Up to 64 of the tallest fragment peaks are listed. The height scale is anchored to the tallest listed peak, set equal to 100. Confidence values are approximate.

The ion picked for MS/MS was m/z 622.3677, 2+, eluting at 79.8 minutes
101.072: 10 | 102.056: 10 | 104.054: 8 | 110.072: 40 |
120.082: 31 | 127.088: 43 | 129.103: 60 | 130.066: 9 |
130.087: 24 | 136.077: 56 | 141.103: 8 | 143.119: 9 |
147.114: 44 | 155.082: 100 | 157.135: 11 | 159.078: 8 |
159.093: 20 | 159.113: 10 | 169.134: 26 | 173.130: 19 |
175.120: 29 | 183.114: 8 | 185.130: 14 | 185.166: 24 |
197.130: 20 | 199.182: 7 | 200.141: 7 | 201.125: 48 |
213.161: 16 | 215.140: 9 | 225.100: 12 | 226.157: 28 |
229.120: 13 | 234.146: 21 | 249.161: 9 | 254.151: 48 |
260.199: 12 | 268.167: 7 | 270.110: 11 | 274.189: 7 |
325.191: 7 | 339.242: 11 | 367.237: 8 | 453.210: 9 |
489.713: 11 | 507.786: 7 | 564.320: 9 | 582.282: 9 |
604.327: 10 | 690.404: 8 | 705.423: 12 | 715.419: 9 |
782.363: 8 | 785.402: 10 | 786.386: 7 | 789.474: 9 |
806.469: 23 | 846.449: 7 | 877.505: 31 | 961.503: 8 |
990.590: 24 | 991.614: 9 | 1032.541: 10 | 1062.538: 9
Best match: GPVLATGSTTVLK - confident, 99%
Mods: none
Elemental formula: C55H98N14O18
Monoisotopic mass: 1242.7184 Da
Mass error: +2.0 ppm
Matched intensity: 40%
Bonds covered: 7 of 12
Species: Candida albicans
Observed mass: 1242.721 Da
Termini: one end was not made by the enzyme
Annotation:
* 127.088 = a(2)
* 129.103 = y(1)-H2O
* 130.087 = y(1)-NH3
* 147.114 = y(1)
* 155.082 = b(2)
* 226.157 = a(3)
* 254.151 = b(3)
* 260.199 = y(2)
* 339.242 = a(4)
* 367.237 = b(4)
* 705.423 = y(7)
* 806.469 = y(8)
* 877.505 = y(9)
* 990.590 = y(10)

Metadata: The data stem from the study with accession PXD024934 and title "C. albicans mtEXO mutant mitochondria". The biological source of the sample is Candida albicans. Sample conditions: material: isolated mitochondria; extract: FASP trypsin digest. The protease here was trypsin. Fragmentation was carried out by HCD, with LTQ Orbitrap Elite as the instrument.